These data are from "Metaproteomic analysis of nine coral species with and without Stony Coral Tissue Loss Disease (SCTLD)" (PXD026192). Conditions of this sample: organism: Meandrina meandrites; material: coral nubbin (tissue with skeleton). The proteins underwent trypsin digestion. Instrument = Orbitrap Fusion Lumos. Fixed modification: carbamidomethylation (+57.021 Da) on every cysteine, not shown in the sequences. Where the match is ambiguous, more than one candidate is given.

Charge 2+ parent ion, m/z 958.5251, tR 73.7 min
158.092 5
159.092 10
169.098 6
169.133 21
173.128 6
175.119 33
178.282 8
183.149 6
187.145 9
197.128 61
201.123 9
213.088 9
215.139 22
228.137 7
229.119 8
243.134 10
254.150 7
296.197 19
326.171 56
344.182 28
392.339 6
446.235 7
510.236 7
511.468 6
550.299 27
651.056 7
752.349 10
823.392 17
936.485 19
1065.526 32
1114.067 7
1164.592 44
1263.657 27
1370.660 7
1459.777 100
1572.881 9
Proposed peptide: LTELPVVVELASDFLDR
How sure: 99%
PTMs: none
Chemical formula: C87H142N20O28
Error: +2.8 ppm
Matched intensity: 81%
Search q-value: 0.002
Specificity: one end was not made by the enzyme
Stretches of unproven order: L1-T2, P5-V6, S12-D13, F14-D16
Peaks accounted for:
- 175.119: y1 +R
- 550.299: y4 +FLD
- 752.349: y6 +SD
- 823.392: y7 +A
- 936.485: y8 +L
- 1065.526: y9 +E
- 1164.592: y10 +V
- 1263.657: y11 +V
- 1459.777: y13 +PV
- 1572.881: y14 +L
- 215.139: b2 +LT
- 344.182: b3 +E
- 158.092: y1-NH3
- 197.128: b2-H2O
- 326.171: b3-H2O
- 187.145: a2
- 201.123: internal-VE-CO
- 229.119: internal-VE
- 243.134: internal-EL
- 296.197: internal-PVV